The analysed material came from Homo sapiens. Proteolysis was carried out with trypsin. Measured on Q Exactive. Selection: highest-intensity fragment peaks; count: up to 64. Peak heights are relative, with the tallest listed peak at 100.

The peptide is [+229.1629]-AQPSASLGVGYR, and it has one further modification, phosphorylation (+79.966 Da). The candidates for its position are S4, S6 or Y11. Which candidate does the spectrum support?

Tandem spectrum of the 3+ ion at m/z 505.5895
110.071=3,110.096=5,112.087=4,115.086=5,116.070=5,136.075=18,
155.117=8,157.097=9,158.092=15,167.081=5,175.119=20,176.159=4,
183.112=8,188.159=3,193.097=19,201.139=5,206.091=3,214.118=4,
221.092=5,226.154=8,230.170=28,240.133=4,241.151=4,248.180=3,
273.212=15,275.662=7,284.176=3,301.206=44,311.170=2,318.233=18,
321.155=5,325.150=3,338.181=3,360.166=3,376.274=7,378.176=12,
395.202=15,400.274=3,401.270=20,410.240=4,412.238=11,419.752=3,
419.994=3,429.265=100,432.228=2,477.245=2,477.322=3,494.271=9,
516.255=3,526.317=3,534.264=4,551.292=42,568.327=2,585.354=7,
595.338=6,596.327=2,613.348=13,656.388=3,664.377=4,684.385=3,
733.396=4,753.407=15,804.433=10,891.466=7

Modified at S6: [+229.1629]-AQPSAS[+79.9663]LGVGYR. b4 at 613.348 and b5 at 684.385: consistent with S6, not with S4. Compatible with y3 at 395.202, y4 at 494.271 and y5 at 551.292: S6. Not compatible: Y11.

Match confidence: near certain, 99%
Interpreted peaks:
ion	m/z
imm(R-NH3)	112.087
imm(Y)	136.075
int. GV	157.097
y1-NH3	158.092
y1	175.119
int. GY-CO	193.097
int. GVG	214.118
int. GY	221.092
intact tag	230.170
a1	273.212
b1	301.206
y2-NH3	321.155
y2	338.181
y3-NH3	378.176
y3	395.202
a2	401.270
b2-NH3	412.238
b2	429.265
y4-NH3	477.245
y4	494.271
b3	526.317
y5-NH3	534.264
y5	551.292
a4	585.354
b4-H2O	595.338
b4-NH3	596.327
b4	613.348
a5	656.388
y6	664.377
b5	684.385
y7-H3PO4	733.396
b6-H3PO4	753.407
y8-H3PO4	804.433
y9-H3PO4	891.466